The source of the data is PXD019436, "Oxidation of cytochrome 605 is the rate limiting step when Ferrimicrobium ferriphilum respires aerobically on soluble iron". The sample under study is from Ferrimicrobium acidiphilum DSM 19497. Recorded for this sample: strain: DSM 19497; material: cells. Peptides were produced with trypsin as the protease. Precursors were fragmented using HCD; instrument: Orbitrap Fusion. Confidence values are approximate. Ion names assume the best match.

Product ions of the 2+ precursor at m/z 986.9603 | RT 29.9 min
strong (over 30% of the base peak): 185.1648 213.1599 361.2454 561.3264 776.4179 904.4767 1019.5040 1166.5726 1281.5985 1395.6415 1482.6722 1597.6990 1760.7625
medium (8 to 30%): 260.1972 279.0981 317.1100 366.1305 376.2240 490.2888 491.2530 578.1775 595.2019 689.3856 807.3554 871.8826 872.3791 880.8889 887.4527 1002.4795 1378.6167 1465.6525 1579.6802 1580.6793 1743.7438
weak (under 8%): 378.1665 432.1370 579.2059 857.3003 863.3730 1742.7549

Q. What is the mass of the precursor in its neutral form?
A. Result 1971.906 Da; calc: (m/z − 1.00728) × 2.

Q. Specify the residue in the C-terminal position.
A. Lysine, i.e. K.

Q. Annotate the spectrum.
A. 185.1648 = a2, 213.1599 = b2, 260.1972 = y2, 279.0981 = int YD, 317.1100 = int DSN, 361.2454 = y3, 366.1305 = int YDS, 376.2240 = b3, 378.1665 = int VYD, 432.1370 = int DSND, 490.2888 = y4, 491.2530 = b4, 561.3264 = y5, 689.3856 = y6, 776.4179 = y7, 807.3554 = b7, 871.8826 = y15-H2O^2, 872.3791 = y15-NH3^2, 880.8889 = y15^2, 887.4527 = y8-NH3, 904.4767 = y8, 1002.4795 = y9-NH3, 1019.5040 = y9, 1166.5726 = y10, 1281.5985 = y11, 1378.6167 = y12-NH3, 1395.6415 = y12, 1465.6525 = y13-NH3, 1482.6722 = y13, 1579.6802 = y14-H2O, 1580.6793 = y14-NH3, 1597.6990 = y14, 1742.7549 = y15-H2O, 1743.7438 = y15-NH3, 1760.7625 = y15

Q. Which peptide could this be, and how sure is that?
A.
- IVYDSNDFDQSQAETLK - 99%

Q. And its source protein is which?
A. Leucine-specific-binding protein (livK, A0A0D8FQH3), residues 190 to 206.

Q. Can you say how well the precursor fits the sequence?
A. m/z (calc) = 986.9604; error = -0.1 ppm.

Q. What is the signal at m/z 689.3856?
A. m/z 689.3856 corresponds to y6, i.e. the last 6 residues (QAETLK), charge 1+.